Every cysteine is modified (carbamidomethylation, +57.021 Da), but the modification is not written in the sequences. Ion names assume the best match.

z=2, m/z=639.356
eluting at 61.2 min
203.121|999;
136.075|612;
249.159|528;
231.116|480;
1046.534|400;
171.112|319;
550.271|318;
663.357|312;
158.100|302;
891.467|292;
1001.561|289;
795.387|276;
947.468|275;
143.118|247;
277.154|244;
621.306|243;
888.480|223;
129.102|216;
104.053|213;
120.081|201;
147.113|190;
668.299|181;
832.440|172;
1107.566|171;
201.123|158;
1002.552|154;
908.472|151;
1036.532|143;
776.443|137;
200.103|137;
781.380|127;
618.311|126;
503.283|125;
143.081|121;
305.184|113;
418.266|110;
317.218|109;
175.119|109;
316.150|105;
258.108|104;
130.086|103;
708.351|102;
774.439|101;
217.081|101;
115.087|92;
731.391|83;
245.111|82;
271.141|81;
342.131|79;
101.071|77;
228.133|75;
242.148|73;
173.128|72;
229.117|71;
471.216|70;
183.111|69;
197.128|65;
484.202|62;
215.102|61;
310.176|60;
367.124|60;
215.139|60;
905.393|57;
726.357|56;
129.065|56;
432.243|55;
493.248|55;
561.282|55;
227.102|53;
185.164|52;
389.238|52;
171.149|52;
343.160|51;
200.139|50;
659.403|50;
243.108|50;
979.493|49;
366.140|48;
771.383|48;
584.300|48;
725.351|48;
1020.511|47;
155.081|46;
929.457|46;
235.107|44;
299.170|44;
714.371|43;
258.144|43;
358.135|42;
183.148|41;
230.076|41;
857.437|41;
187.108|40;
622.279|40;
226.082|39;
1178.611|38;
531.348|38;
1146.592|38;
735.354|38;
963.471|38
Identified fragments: 147.113 y(1), 305.184 y(3), 418.266 y(4), 531.348 y(5), 659.403 y(6), 774.439 y(7), 888.480 y(8), 1001.561 y(9), 277.154 b(2), 129.102 y(1)-H2O, 130.086 y(1)-NH3, 249.159 a(2), 101.071 Q immonium, 136.075 Y immonium
Call: LYLNDQLIGTK
Assignment confidence: 0.99
PTMs: none | Theoretical neutral mass: 1276.7027 Da | Explained intensity: 22% | From protein: Glycosyl hydrolase, family 2 (PBR_0787, D8E0G2) | Position in protein: 613-623 | Order taken from the database: L1-Y2, G9-T10

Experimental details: Source species: Segatella baroniae B14. The sample: strain: B14; material: cells; medium: M2-B. Digestion of the proteins employed trypsin. Acquired on Q Exactive HF with HCD.